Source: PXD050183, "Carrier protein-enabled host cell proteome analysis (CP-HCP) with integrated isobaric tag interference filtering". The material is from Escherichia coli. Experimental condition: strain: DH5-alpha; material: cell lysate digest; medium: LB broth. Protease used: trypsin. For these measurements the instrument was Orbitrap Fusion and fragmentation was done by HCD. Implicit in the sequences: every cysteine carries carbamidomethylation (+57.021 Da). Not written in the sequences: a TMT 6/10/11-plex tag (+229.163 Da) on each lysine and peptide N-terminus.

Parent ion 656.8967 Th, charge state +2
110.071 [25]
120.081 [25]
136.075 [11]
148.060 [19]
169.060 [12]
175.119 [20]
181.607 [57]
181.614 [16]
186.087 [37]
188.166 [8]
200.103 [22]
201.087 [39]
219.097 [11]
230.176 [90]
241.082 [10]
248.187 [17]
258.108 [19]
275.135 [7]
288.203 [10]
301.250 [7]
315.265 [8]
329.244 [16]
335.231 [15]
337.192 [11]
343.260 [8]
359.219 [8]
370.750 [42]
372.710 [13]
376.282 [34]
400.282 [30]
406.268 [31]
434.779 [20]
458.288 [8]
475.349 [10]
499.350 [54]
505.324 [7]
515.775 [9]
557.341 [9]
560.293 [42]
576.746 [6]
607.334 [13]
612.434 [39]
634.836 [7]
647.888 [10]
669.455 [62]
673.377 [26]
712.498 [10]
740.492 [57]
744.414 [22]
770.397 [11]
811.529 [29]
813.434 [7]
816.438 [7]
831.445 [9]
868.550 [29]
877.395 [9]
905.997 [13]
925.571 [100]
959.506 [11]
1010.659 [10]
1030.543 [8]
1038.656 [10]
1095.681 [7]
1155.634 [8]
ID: VAVLGAAGGIGQA
Posterior probability: 99%
Molecular formula: C55[13C]4H102N15[15N]O17 | Calculated mass: 1311.7713 Da | Explained intensity: 44% | Bond coverage: 11 of 12 | From protein: Malate dehydrogenase (mdh, P61891) | Position in protein: 3-15 | Taxon: Escherichia coli | Precursor neutral mass: 1311.779 Da | Cleavage: one end was not made by the enzyme | Residues the ladder does not order: Q12-A13
Peak identities:
ion	m/z
b9	925.571
b5	669.455
b6	740.492
b3	499.350
y2-NH3	201.087
b4	612.434
internal AGG	186.087
b2	400.282
b7	811.529
b8	868.550
y2-H2O	200.103
y3-NH3	258.108
b1	329.244
b10	1038.656
p-H2O^2	647.888
a6	712.498
a10	1010.659
y3	275.135
b11	1095.681
a1	301.250